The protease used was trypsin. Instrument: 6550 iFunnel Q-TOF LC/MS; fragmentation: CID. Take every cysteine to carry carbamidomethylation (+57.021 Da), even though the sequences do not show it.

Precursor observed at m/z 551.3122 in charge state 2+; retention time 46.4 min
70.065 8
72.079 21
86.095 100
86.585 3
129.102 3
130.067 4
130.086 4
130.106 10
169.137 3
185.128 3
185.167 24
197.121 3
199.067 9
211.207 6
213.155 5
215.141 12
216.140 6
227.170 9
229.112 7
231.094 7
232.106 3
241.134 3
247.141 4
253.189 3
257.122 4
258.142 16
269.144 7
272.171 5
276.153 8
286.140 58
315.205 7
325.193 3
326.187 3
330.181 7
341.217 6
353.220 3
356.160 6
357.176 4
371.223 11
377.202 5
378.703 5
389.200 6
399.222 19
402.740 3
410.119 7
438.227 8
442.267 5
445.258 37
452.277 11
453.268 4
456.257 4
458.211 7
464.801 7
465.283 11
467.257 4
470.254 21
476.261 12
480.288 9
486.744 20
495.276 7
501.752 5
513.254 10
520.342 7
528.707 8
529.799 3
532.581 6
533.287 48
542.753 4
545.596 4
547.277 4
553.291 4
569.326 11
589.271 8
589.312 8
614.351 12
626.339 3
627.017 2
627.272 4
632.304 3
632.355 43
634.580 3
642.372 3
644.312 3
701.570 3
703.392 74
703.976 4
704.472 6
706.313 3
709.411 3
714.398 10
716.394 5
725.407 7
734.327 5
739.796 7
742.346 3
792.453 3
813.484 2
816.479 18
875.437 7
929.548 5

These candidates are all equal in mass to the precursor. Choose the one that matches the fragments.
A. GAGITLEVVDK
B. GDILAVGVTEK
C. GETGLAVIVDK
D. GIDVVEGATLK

Choice B (GDILAVGVTEK). b and y ion matches: 1 for A, 14 for B, 0 for C and 2 for D.

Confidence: 99%
Explained peaks:
- imm(L/I), 86.095
- y7, 703.392
- b3, 286.140
- y5, 533.287
- y6, 632.355
- imm(V), 72.079
- b5, 470.254
- b4, 399.222
- y8, 816.479
- a3, 258.142
- y6-H2O, 614.351
- y4, 476.261
- a4, 371.223
- b6, 569.326
- y9++, 465.283
- y2, 276.153
- b8, 725.407
- internal TE, 231.094
- internal LAVG, 341.217
- y9, 929.548
- y3, 377.202
- y1-NH3, 130.086
- y1-H2O, 129.102
- b7, 626.339
- internal LA, 185.128